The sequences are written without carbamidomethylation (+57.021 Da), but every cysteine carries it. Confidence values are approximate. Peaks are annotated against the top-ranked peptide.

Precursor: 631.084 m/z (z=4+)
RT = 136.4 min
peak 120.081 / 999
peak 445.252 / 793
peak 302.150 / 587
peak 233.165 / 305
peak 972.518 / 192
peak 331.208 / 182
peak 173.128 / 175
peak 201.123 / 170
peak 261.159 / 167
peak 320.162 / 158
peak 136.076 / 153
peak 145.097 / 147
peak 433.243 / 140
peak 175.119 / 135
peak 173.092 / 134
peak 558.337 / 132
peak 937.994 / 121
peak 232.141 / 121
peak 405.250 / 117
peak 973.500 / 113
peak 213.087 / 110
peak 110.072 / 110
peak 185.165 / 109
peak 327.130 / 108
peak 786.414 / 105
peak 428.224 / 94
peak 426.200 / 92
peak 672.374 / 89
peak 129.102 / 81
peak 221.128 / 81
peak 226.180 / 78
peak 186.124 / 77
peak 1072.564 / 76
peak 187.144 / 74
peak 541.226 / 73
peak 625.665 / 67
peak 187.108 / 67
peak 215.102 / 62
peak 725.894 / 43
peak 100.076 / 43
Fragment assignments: 110.072 is Imm-H, 120.081 is Imm-F, 145.097 is a2, 173.092 is b2, 175.119 is y1, 187.108 is VS internal, 213.087 is DP internal, 215.102 is VD internal, 232.141 is y2, 233.165 is FI-CO internal, 261.159 is FI internal, 302.150 is b3-H2O, 320.162 is b3, 327.130 is PDN internal, 331.208 is y3, 405.250 is a4, 426.200 is PDNV internal, 428.224 is y4-NH3, 433.243 is b4, 445.252 is y4, 558.337 is y5, 625.665 is y17 3+, 672.374 is y6, 786.414 is y7, 937.994 is y17 2+, 972.518 is y9, 973.500 is b18-H2O 2+
Sequence: ATFIVDPDNVIQHVSVNNLNVGR (prob. 0.99)
Molecular formula: C110H177N33O35
Theoretical neutral mass: 2520.3085 Da
Intensity explained: 82%
Bond coverage: 12 of 22
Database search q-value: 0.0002
Observed mass: 2520.307 Da

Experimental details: The proteins underwent trypsin digestion. The instrument in this experiment was Q Exactive HF; ions were fragmented by HCD.